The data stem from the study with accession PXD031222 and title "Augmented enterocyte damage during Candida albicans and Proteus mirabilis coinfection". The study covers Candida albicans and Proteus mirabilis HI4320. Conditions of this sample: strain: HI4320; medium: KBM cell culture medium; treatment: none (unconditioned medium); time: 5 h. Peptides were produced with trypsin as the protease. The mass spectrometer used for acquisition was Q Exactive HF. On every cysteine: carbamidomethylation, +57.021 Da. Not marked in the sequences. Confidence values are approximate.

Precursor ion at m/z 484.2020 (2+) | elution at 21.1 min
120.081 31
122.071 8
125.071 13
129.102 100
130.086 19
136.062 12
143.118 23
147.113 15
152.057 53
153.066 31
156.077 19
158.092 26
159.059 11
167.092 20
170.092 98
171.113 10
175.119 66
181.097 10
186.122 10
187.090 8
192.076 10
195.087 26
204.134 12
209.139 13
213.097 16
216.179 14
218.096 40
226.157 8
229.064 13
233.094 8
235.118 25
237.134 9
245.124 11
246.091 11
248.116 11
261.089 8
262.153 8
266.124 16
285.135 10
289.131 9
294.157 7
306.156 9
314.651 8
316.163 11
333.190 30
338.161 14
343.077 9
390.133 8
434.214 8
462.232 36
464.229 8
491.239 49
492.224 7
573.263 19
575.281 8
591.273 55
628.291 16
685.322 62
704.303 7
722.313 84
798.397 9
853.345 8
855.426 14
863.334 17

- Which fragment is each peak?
  175.12: y1 +R, 262.15: y2 +S, 333.19: y3 +A, 462.23: y4 +E, 591.27: y5 +E, 722.31: y6 +M, 853.35: y7 +M, 246.09: b2 +NM, 158.09: y1-NH3, 245.12: y2-NH3, 316.16: y3-NH3, 573.26: y5-H2O, 704.30: y6-H2O, 229.06: b2-NH3, 218.10: a2, 390.13: int(MEE)

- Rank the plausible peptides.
    NMMEEASR (0.99)

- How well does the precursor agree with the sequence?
  m/z calculated: 484.2022. Resulting error: -0.5 ppm.

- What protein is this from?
  Glyoxalase (elbB, B4EXM9, Proteus mirabilis), residues 62 to 69.